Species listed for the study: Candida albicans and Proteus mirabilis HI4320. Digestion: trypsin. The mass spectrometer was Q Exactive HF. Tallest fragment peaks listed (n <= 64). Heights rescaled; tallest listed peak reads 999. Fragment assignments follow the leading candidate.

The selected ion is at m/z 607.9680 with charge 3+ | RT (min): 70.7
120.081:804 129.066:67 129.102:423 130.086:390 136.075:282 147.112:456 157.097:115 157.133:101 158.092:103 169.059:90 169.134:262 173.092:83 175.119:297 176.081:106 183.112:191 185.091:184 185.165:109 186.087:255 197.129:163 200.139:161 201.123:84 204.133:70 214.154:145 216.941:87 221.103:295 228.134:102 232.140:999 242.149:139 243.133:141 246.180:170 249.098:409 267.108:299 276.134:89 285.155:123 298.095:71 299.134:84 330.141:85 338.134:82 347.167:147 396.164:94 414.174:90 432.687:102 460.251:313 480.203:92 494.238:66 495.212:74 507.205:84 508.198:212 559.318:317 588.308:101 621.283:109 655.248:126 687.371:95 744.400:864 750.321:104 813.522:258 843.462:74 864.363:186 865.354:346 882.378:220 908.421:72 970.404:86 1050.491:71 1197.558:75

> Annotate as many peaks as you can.
y2 at 232.140 | y7 at 744.400 | b7-NH3 at 865.354 | y5 at 559.318 | y4 at 460.251 | y1 at 175.119 | b7 at 882.378 | b4-NH3 at 508.198 | b7-H2O at 864.363 | a2 at 200.139 | y3 at 347.167 | internal VGQ at 285.155 | b5-NH3 at 621.283 | b6-NH3 at 750.321 | y1-NH3 at 158.092 | b7-H2O^2 at 432.687 | b2 at 228.134 | y6 at 687.371 | y3-NH3 at 330.141 | y8 at 843.462

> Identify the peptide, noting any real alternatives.
QVC[Carbamidomethyl]HLEDPVGQVIDGR (confidence 99%)